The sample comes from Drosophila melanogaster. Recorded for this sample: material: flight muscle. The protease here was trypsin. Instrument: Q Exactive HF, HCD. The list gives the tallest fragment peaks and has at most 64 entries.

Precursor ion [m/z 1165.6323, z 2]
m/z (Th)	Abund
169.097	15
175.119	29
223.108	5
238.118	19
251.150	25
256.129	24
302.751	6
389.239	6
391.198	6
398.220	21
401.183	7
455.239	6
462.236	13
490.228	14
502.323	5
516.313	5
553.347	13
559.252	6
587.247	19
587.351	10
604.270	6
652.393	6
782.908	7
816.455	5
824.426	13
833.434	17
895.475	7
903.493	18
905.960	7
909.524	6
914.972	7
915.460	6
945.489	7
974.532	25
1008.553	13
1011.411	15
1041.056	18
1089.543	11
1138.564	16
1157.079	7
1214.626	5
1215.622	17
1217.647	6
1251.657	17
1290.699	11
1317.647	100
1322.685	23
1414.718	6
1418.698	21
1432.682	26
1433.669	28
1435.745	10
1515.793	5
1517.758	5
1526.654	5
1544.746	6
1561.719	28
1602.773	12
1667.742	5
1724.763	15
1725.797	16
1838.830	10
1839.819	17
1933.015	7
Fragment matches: 389.239 (y3) | 502.323 (y4) | 1251.657 (y11) | 1933.015 (y18) | 251.150 (b2) | 398.220 (b3) | 455.239 (b4) | 895.475 (b8) | 1008.553 (b9) | 1322.685 (b13) | 782.908 (b15++) | 833.434 (b16++) | 914.972 (b17++) | 824.426 (b16-H2O++) | 905.960 (b17-H2O++) | 238.118 (int GPT-H2O) | 256.129 (int GPT)
Peptide: IHFGPTGK[Carbamidomethyl]LAGADIETYLLEK [70%]
Measured neutral mass: 2329.250 Da